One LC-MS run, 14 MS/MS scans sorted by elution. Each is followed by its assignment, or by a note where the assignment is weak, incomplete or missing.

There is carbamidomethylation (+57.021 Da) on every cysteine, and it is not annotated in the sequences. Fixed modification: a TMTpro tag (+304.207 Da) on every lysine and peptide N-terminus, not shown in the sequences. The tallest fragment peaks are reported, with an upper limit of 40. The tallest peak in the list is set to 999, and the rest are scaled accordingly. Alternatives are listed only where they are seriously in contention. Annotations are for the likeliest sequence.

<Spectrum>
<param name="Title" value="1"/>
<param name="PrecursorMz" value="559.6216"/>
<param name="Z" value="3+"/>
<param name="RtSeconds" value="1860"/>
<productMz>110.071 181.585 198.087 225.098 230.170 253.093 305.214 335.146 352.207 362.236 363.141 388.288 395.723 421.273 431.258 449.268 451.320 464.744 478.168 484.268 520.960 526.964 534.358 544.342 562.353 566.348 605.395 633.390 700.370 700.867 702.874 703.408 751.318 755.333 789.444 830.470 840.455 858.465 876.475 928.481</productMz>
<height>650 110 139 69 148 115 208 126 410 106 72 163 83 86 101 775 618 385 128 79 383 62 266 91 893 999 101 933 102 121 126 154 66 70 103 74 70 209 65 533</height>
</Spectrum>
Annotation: 451.320 = y1, 566.348 = y2, 703.408 = y3, 352.207 = y3(2+), 395.723 = y4(2+), 362.236 = b1, 449.268 = b2, 562.353 = b3, 633.390 = b4, 431.258 = b2-H2O, 544.342 = b3-H2O, 789.444 = b6-H3PO4, 876.475 = b7-H3PO4, 421.273 = a2, 534.358 = a3, 605.395 = a4, 526.964 = p-H3PO4(3+), 225.098 = internal SH, 253.093 = internal HD, 110.071 = imm(H), 305.214 = cleaved tag
Candidate: GSIASS(+79.97)SHDK
Estimated confidence: 55%
Other candidates: GSIAS(+79.97)SSHDK (prob. 40%)
Taxon: Plasmodium falciparum

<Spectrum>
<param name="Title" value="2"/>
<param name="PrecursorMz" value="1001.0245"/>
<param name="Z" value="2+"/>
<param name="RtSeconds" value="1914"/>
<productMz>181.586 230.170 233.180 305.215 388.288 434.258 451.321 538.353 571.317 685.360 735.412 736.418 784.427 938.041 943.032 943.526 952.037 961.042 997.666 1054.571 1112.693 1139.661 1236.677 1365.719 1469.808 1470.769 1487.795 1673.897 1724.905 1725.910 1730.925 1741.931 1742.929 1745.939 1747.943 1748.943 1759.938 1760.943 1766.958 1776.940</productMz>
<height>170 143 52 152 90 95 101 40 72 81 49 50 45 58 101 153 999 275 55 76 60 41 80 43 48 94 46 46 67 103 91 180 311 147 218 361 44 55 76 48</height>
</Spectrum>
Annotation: 451.321 = y1, 538.353 = y2, 434.258 = b1, 571.317 = b2, 685.360 = b3, 784.427 = b4, 1054.571 = b6, 736.418 = y4-H3PO4, 1469.808 = y10-H3PO4, 735.412 = y10-H3PO4(2+), 1236.677 = b8-H3PO4, 1365.719 = b9-H3PO4, 952.037 = p-H3PO4(2+), 305.215 = cleaved tag
Candidate: EHNVNRIS(+79.97)ESK
Estimated confidence: 98%
Bonds covered: 7 of 10 | Taxon: Plasmodium falciparum

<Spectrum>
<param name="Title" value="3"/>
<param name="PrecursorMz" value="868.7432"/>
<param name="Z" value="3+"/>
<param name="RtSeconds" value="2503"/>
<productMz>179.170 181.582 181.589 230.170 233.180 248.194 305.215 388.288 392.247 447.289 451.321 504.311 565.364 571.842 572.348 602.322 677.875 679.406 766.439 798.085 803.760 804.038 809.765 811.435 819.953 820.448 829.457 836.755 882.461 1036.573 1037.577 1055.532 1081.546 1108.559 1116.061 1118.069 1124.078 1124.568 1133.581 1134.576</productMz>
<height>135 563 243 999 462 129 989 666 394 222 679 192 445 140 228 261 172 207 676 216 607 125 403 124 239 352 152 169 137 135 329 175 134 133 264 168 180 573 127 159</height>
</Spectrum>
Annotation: 451.321 = y1, 565.364 = y2, 679.406 = y3, 766.439 = y4, 1055.532 = y7, 392.247 = b1, 447.289 = b3-H3PO4(2+), 504.311 = b4-H3PO4(2+), 305.215 = cleaved tag
Candidate: SKS(+79.97)NYNS(+79.97)SSDSNNK
Estimated confidence: 60%
Other candidates: SKS(+79.97)NY(+79.97)NSSSDSNNK (prob. 25%); SKS(+79.97)NYNSS(+79.97)SDSNNK (prob. 5%)
Taxon: Plasmodium falciparum

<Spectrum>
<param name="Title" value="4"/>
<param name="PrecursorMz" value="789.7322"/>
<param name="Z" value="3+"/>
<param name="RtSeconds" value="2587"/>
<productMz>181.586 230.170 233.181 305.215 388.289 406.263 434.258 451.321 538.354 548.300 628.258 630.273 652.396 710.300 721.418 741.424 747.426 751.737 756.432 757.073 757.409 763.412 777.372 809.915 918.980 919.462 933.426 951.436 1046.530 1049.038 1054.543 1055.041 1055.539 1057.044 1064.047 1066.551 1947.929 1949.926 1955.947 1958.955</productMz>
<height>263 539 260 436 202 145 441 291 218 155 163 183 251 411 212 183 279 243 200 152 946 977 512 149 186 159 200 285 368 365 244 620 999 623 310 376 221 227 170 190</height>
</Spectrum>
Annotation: 451.321 = y1, 538.354 = y2, 652.396 = y3, 434.258 = b1, 548.300 = b2, 777.372 = b4, 951.436 = b6, 721.418 = y4-H3PO4, 933.426 = b6-H2O, 406.263 = a1, 757.073 = p-H3PO4(3+), 305.215 = cleaved tag
Candidate: ENNDSSIQSIRS(+79.97)NSK
Estimated confidence: 85%
Other candidates: ENNDSSIQS(+79.97)IRSNSK (prob. 10%)
Bonds covered: 7 of 14 | Taxon: Plasmodium falciparum

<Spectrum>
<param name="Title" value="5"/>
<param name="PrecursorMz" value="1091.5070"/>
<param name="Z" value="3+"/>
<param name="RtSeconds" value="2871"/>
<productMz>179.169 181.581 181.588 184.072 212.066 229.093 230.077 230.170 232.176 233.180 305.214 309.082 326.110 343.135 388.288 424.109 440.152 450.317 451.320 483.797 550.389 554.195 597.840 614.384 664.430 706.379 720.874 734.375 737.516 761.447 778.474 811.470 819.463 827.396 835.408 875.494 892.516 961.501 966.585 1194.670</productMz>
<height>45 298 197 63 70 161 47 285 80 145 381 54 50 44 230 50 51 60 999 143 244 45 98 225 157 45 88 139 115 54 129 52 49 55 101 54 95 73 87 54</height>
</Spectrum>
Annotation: 451.320 = y1, 550.389 = y2, 664.430 = y3, 778.474 = y4, 892.516 = y5, 737.516 = b1, 966.585 = b3, 483.797 = b3(2+), 1194.670 = b5, 597.840 = b5(2+), 720.874 = b7(2+), 835.408 = b9(2+), 761.447 = y4-NH3, 875.494 = y5-NH3, 229.093 = internal NN, 230.077 = internal ND, 343.135 = internal NNN, 305.214 = cleaved tag
Candidate: KNDNNMDNDSS(+79.97)DNNNNNNVK
Estimated confidence: 50%
Other candidates: KNDNNMDNDS(+79.97)SDNNNNNNVK (prob. 45%)
Taxon: Plasmodium falciparum

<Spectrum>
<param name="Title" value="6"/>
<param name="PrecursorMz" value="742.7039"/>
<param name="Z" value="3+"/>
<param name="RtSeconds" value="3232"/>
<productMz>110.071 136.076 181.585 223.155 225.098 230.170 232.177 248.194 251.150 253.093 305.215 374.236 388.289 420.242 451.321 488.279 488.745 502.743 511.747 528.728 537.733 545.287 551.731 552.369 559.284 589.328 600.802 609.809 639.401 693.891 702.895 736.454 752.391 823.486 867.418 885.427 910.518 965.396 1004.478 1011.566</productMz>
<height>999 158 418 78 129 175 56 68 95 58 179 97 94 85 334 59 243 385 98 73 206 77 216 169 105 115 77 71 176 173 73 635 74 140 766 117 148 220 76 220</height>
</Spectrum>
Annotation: 451.321 = y1, 552.369 = y2, 639.401 = y3, 736.454 = y4, 823.486 = y5, 910.518 = y6, 1011.566 = y7, 965.396 = b5, 551.731 = b6(2+), 488.279 = b2-H3PO4, 589.328 = b3-H3PO4, 752.391 = b4-H3PO4, 867.418 = b5-H3PO4, 1004.478 = b6-H3PO4, 502.743 = b6-H3PO4(2+), 559.284 = b7-H3PO4(2+), 609.809 = b8-H3PO4(2+), 223.155 = internal HL-CO, 225.098 = internal DH-CO, 251.150 = internal HL, 253.093 = internal DH, 110.071 = imm(H), 136.076 = imm(Y), 305.215 = cleaved tag
Candidate: S(+79.97)NTYDHLTSSPSTK
Estimated confidence: 95%
Bonds covered: 9 of 13 | Taxon: Plasmodium falciparum

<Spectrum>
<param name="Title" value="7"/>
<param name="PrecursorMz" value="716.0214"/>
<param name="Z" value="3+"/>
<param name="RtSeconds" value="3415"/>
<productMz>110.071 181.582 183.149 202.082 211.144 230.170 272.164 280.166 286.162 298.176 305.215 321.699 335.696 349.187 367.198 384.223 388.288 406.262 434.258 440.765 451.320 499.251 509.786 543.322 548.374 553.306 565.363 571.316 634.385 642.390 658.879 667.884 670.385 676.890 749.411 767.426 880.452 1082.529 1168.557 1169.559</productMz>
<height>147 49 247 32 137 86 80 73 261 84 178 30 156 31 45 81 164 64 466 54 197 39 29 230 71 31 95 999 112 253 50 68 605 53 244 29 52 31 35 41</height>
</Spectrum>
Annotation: 451.320 = y1, 565.363 = y2, 434.258 = b1, 571.316 = b2, 286.162 = b2(2+), 670.385 = b3, 335.696 = b3(2+), 384.223 = b4(2+), 440.765 = b5(2+), 634.385 = y3-H3PO4, 749.411 = y4-H3PO4, 880.452 = y5-H3PO4, 1168.557 = y8-H3PO4, 553.306 = b2-H2O, 406.262 = a1, 543.322 = a2, 642.390 = a3, 183.149 = internal PL-CO, 202.082 = internal SN, 211.144 = internal PL, 280.166 = internal PLS-H2O, 298.176 = internal PLS, 499.251 = internal PLSSN, 110.071 = imm(H), 305.215 = cleaved tag, 1169.559 = y8-H3PO4+i
Candidate: EHVPLSSNMDS(+79.97)NK
Estimated confidence: 99%
Bonds covered: 7 of 12 | Taxon: Plasmodium falciparum

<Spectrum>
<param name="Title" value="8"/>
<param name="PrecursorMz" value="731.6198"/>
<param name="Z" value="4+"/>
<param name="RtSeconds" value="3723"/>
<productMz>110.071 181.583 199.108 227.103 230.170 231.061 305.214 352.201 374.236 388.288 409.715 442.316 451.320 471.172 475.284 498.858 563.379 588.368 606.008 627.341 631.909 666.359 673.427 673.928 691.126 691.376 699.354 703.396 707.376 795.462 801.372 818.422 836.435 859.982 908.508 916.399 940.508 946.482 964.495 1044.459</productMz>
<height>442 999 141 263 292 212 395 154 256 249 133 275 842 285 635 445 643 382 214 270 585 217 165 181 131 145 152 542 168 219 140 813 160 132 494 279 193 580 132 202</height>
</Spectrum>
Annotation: 451.320 = y1, 442.316 = y2(2+), 498.858 = y3(2+), 563.379 = y4(2+), 631.909 = y5(2+), 940.508 = y10(2+), 627.341 = y10(3+), 801.372 = b4, 916.399 = b5, 1044.459 = b6, 908.508 = y10-CH4SO(2+), 475.284 = b2-H3PO4, 588.368 = b3-H3PO4, 703.396 = b4-H3PO4, 818.422 = b5-H3PO4, 946.482 = b6-H3PO4, 199.108 = internal PE-CO, 227.103 = internal PE, 231.061 = internal DD, 471.172 = internal PEED, 110.071 = imm(H), 305.214 = cleaved tag
Candidate: S(+79.97)TLDDQPEEDM(+15.99)HEIKK
Estimated confidence: 90%
Other candidates: ST(+79.97)LDDQPEEDM(+15.99)HEIKK (prob. 5%)
Bonds covered: 8 of 15

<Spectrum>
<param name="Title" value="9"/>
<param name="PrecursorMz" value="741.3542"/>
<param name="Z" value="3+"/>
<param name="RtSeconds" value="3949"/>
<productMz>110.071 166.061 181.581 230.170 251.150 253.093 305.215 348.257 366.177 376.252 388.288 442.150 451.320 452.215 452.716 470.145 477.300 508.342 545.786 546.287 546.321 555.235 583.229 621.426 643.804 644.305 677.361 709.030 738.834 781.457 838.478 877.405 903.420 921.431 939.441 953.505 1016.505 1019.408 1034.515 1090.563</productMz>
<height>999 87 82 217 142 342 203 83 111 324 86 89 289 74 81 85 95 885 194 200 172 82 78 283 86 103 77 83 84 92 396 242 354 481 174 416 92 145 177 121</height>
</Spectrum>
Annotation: 451.320 = y1, 508.342 = y2, 621.426 = y3, 781.457 = y4, 838.478 = y5, 953.505 = y6, 1090.563 = y7, 545.786 = y7(2+), 376.252 = b1, 477.300 = b2, 1019.408 = b6, 546.321 = b3-H3PO4, 677.361 = b4-H3PO4, 921.431 = b6-H3PO4, 1034.515 = b7-H3PO4, 643.804 = b9-H3PO4(2+), 348.257 = a1, 251.150 = internal IH, 253.093 = internal HD, 366.177 = internal DIH, 470.145 = internal HDGC, 110.071 = imm(H), 305.215 = cleaved tag, 546.287 = y7(2+)+i, 644.305 = b9-H3PO4(2+)+i
Candidate: ATS(+79.97)MEDIHDGCIGK
Estimated confidence: 98%
Bonds covered: 10 of 13 | Taxon: Plasmodium falciparum

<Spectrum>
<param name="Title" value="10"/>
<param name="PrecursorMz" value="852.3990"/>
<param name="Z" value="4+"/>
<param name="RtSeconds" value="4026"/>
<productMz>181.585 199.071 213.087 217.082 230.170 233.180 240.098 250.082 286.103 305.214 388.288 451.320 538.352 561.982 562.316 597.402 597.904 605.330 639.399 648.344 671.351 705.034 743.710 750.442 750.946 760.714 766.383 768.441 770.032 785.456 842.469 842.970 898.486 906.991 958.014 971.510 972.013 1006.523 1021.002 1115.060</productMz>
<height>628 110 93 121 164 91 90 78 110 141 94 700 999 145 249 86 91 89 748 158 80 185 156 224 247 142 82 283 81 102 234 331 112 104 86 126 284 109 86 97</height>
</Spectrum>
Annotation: 451.320 = y1, 538.352 = y2, 639.399 = y3, 768.441 = y4, 750.442 = b7(2+), 842.469 = b9-H3PO4(2+), 906.991 = b10-H3PO4(2+), 971.510 = b11-H3PO4(2+), 199.071 = internal ES-H2O, 217.082 = internal ES, 305.214 = cleaved tag, 750.946 = b7(2+)+i, 842.970 = b9-H3PO4(2+)+i, 972.013 = b11-H3PO4(2+)+i
Candidate: KRTNIYDS(+79.97)DEESES(+79.97)SEETSK
Estimated confidence: 35%
Other candidates: KRTNIYDS(+79.97)DEESESS(+79.97)EETSK (prob. 25%); KRTNIYDS(+79.97)DEES(+79.97)ESSEETSK (prob. 25%)
Taxon: Plasmodium falciparum

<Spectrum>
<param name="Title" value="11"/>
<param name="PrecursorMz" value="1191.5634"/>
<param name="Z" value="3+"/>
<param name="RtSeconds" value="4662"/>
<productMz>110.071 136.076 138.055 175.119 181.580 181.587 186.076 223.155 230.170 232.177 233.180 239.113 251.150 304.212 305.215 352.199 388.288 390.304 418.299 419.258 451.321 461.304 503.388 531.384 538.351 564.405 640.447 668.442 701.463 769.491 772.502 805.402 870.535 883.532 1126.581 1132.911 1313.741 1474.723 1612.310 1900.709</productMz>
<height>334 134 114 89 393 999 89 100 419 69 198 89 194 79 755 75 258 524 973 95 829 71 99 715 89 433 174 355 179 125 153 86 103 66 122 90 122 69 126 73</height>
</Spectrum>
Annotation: 451.321 = y1, 564.405 = y2, 701.463 = y3, 772.502 = y4, 418.299 = b1, 531.384 = b2, 668.442 = b3, 769.491 = b4, 870.535 = b5, 1313.741 = b9, 883.532 = y5-H2O, 1474.723 = y10-H3PO4, 390.304 = a1, 503.388 = a2, 640.447 = a3, 223.155 = internal LH-CO, 239.113 = internal HT, 251.150 = internal LH, 352.199 = internal LHT, 110.071 = imm(H), 136.076 = imm(Y), 305.215 = cleaved tag
Candidate: ILHTTVQTDYSS(+79.97)NRS(+79.97)NCETEAHLK
Estimated confidence: 15%
Other candidates: ILHTTVQTDYS(+79.97)SNRS(+79.97)NCETEAHLK (prob. 15%); ILHTTVQTDY(+79.97)SSNRS(+79.97)NCETEAHLK (prob. 10%); ILHTTVQTDYSS(+79.97)NRSNCET(+79.97)EAHLK (prob. 10%)

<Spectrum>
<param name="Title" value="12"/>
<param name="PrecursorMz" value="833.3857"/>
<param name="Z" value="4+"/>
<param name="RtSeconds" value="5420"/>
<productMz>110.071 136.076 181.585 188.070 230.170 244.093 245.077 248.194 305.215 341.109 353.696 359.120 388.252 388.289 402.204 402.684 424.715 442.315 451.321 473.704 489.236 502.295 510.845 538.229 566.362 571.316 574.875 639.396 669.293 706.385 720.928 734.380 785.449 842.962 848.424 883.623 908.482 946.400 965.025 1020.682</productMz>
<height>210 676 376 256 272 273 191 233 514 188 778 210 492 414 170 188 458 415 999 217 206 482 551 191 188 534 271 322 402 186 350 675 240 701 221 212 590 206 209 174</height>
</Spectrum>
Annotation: 451.321 = y1, 883.623 = y2, 442.315 = y2(2+), 1020.682 = y3, 510.845 = y3(2+), 574.875 = y4(2+), 639.396 = y5(2+), 720.928 = y6(2+), 785.449 = y7(2+), 842.962 = y8(2+), 908.482 = y9(2+), 965.025 = y10(2+), 566.362 = y4-NH3(2+), 502.295 = b2-H3PO4, 669.293 = b3-H3PO4, 946.400 = b5-H3PO4, 244.093 = internal NE, 245.077 = internal ED, 341.109 = internal NED-H2O, 359.120 = internal NED, 110.071 = imm(H), 136.076 = imm(Y), 305.215 = cleaved tag
Candidate: T(+79.97)NS(+79.97)YNEDNLMDEYEQHKK
Estimated confidence: 95%
Bonds covered: 10 of 17 | Taxon: Plasmodium falciparum

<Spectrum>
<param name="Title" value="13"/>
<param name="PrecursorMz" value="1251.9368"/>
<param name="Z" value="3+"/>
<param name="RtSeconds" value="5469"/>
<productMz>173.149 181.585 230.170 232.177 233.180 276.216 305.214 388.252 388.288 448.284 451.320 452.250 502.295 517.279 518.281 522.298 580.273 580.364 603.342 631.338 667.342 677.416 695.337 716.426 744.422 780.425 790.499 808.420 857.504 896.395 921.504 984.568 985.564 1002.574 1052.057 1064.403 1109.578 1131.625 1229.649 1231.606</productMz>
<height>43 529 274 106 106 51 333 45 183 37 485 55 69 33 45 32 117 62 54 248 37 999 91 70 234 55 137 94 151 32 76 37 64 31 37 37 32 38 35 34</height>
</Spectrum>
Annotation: 451.320 = y1, 580.364 = y2, 677.416 = y3, 790.499 = y4, 452.250 = b1, 695.337 = b3, 808.420 = b4, 921.504 = b5, 1002.574 = y6-H3PO4, 1131.625 = y7-H3PO4, 502.295 = b2-CH4SO, 631.338 = b3-CH4SO, 744.422 = b4-CH4SO, 857.504 = b5-CH4SO, 985.564 = b6-CH4SO, 667.342 = a3, 780.425 = a4, 305.214 = cleaved tag
Candidate: M(+15.99)NEIIQNEYKYDDEDEET(+79.97)IPEK
Estimated confidence: 70%
Other candidates: M(+15.99)NEIIQNEY(+79.97)KYDDEDEETIPEK (prob. 10%); M(+15.99)NEIIQNEYKY(+79.97)DDEDEETIPEK (prob. 10%)
Taxon: Plasmodium falciparum

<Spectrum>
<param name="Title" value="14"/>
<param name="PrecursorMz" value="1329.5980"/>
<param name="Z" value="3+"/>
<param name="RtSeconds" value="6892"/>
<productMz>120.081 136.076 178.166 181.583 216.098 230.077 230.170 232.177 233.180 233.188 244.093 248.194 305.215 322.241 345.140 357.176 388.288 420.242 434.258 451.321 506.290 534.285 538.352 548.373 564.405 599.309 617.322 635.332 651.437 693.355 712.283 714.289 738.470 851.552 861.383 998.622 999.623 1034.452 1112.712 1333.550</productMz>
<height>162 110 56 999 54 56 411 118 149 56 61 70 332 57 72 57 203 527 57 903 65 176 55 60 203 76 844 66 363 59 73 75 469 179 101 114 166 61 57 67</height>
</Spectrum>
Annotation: 451.321 = y1, 564.405 = y2, 651.437 = y3, 738.470 = y4, 851.552 = y5, 998.622 = y6, 420.242 = b1, 534.285 = b2, 617.322 = b3-H3PO4, 714.289 = b9-NH3(2+), 506.290 = a2, 216.098 = internal NT, 230.077 = internal ND, 244.093 = internal QD, 345.140 = internal TQD, 357.176 = internal QDI, 120.081 = imm(F), 136.076 = imm(Y), 305.215 = cleaved tag
Candidate: DNT(+79.97)PRSCNDYNNVNDS(+79.97)SNTQDIFISSLK
Estimated confidence: 10%
Other candidates: DNT(+79.97)PRSCNDYNNVNDSS(+79.97)NTQDIFISSLK (prob. 10%); DNTPRSCNDYNNVNDS(+79.97)S(+79.97)NTQDIFISSLK (prob. 10%); DNTPRSCNDY(+79.97)NNVNDS(+79.97)SNTQDIFISSLK (prob. 5%)

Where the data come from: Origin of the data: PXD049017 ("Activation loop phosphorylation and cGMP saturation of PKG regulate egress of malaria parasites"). The sample was prepared from Plasmodium falciparum 3D7. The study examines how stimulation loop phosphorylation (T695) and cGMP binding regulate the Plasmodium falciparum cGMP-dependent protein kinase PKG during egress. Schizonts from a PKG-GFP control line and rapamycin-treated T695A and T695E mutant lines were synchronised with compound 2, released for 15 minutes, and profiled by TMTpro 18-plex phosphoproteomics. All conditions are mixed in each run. The sample: strain: 3D7; material: schizonts; treatment: compound 2 for 2 h then washout for 15 min; extract: phosphopeptides (SMOAC TiO2 and Fe-NTA), high pH reversed-phase fraction; tmt mix: PKG-GFP control, pkg T695A and pkg T695E lines (rapamycin treated), 3 biological x 2 technical replicates; fraction: 4. The protein sample was treated with trypsin for digestion. MS instrument: Orbitrap Eclipse | fragmentation: HCD.